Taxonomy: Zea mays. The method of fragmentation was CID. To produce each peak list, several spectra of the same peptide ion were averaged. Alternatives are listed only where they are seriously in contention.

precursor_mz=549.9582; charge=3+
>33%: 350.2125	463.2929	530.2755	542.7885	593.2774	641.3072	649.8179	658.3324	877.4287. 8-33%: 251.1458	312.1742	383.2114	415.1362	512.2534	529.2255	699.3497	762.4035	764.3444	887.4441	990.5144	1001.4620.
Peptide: LHVLPSDDLQFAHR
Est. probability: 0.99
Modified residues: none
Theoretical neutral mass: 1646.8529 Da
Share of listed intensity explained: 90%
Bonds covered: 11 of 13
Order taken from the database: P5-S6, H13-R14
Fragment matches:
312.1742	y_2
383.2114	y_3
530.2755	y_4
658.3324	y_5
1001.4620	y_8
593.2774	y_10++
649.8179	y_11++
699.3497	y_12++
512.2534	y_13+++
251.1458	b_2
350.2125	b_3
463.2929	b_4
762.4035	b_7
877.4287	b_8
990.5144	b_9
641.3072	y_5-NH3
415.1362	internal PSDD